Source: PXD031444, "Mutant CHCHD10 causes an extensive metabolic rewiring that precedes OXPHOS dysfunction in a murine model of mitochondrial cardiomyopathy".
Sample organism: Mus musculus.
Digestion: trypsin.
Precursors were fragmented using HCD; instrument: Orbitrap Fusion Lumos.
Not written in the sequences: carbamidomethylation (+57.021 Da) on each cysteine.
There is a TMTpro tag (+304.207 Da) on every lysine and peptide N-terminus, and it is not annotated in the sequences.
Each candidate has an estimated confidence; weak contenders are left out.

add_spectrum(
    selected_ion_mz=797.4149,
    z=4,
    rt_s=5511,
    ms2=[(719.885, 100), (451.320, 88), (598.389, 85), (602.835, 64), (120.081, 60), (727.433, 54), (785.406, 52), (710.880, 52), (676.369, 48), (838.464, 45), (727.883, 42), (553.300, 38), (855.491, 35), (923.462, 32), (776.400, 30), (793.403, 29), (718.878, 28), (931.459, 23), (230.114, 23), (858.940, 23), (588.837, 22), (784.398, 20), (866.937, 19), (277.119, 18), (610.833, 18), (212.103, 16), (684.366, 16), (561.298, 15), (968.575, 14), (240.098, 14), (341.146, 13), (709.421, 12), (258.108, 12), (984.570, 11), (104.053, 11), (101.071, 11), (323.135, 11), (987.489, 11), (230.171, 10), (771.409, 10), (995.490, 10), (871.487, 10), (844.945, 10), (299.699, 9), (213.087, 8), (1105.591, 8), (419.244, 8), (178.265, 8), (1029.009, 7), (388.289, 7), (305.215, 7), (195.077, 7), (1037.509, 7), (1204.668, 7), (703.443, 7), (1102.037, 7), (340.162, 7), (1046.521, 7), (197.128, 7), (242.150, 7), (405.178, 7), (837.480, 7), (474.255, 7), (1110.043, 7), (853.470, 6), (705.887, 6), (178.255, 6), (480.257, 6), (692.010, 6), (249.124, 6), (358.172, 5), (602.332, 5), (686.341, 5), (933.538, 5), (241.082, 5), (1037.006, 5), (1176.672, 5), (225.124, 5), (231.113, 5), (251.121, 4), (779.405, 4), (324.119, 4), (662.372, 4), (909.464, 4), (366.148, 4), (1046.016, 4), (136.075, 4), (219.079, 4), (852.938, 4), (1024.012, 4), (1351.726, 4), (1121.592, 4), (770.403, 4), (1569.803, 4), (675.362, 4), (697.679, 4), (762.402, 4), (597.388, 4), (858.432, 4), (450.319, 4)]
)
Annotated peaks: 451.320: y1 +K, 598.389: y2 +F, 299.699: y2^2, 727.433: y3 +E, 855.491: y4 +Q, 968.575: y5 +I, 703.443: b3 +RIE, 1105.591: b8, 553.300: b8^2, 1204.668: b9 +V, 602.835: b9^2, 1351.726: b10 +F, 676.369: b10^2, 719.885: b11^2 +S, 793.403: b12^2 +M(+15.99), 866.937: b13^2 +F, 931.459: b14^2 +E, 995.490: b15^2 +Q, 1046.016: b16^2 +T, 1110.043: b17^2 +Q, 709.421: y3-H2O, 837.480: y4-H2O, 838.464: y4-NH3, 419.244: y4-H2O^2, 909.464: y12-H2O^2, 710.880: b11-H2O^2, 784.398: b12-H2O^2, 858.432: b13-NH3^2, 1037.006: b16-H2O^2, 1176.672: a9, 212.103: internal QT-H2O, 230.114: internal QT, 240.098: internal EQ-H2O, 242.150: internal QI, 249.124: internal FE-CO, 258.108: internal EQ, 277.119: internal FE, 340.162: internal QTQ-H2O, 358.172: internal QTQ, 405.178: internal FEQ, 101.071: Q immonium, 104.053: M immonium, 120.081: F immonium, 305.215: cleaved tag, 1037.509: b16-H2O^2 13C, 1046.521: b16^2 13C
Proposed peptide: RIEGGSSNVFSM(+15.99)FEQTQIQEFK
Estimated confidence: confident, 99%
Mods: oxidation on M12; Share of listed intensity explained: 65%; Cleavages seen: 15 of 21; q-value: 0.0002